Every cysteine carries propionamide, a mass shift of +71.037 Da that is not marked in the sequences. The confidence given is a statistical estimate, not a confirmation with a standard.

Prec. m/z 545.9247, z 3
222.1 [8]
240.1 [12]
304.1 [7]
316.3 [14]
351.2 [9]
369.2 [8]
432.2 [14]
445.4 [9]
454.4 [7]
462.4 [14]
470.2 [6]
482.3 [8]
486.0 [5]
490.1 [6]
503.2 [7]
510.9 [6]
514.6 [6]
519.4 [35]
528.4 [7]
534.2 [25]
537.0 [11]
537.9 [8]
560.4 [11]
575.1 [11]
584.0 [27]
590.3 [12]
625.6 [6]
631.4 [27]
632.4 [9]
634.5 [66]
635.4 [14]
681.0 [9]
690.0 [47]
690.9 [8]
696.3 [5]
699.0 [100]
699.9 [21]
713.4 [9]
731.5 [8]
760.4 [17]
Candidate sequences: {"[-17.0265]-QKETENYEAQKER": "99%"}
Modifications: cyclisation to pyroglutamate on the N-terminus; Molecular formula: C68H106N20O27; Precursor mass error: -0.8 ppm; Intensity explained: 71%; Cleavages seen: 11 of 12; Stretches of unproven order: Q1-K2
Identified fragments:
222.1 [8] <b2-H2O>
240.1 [12] <b2>
304.1 [7] <y2>
316.3 [14] <y5²⁺>
351.2 [9] <b3-H2O>
369.2 [8] <b3>
432.2 [14] <y3>
445.4 [9] <?>
454.4 [7] <?>
462.4 [14] <y7²⁺>
470.2 [6] <b4>
482.3 [8] <?>
486.0 [5] <?>
490.1 [6] <?>
503.2 [7] <?>
510.9 [6] <?>
514.6 [6] <?>
519.4 [35] <y8²⁺>
528.4 [7] <?>
534.2 [25] <?>
537.0 [11] <?>
537.9 [8] <?>
560.4 [11] <y4>
575.1 [11] <?>
584.0 [27] <y9²⁺>
590.3 [12] <?>
625.6 [6] <?>
631.4 [27] <y5>
632.4 [9] <y5 iso1>
634.5 [66] <y10²⁺>
635.4 [14] <?>
681.0 [9] <?>
690.0 [47] <y11-H2O²⁺>
690.9 [8] <?>
696.3 [5] <b6-NH3>
699.0 [100] <y11²⁺>
699.9 [21] <?>
713.4 [9] <b6>
731.5 [8] <b12²⁺>
760.4 [17] <y6>

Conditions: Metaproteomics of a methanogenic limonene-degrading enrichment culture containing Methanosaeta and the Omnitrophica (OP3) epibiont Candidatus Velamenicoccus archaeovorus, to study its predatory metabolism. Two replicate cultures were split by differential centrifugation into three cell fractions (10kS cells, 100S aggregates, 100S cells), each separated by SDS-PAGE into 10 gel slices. Experimental condition: run type: fraction series; organism: Methanosaeta and Candidatus Velamenicoccus archaeovorus (enrichment culture); material: cells; medium: methanogenic medium with limonene as carbon source; extract: 10 000 S pellet (10kS cells); fraction: gel slice 04. Digestion was done with trypsin. Mass spectrometer LTQ Orbitrap Velos, fragmentation CID. MS2 resolution: low (0.5 m/z tolerance).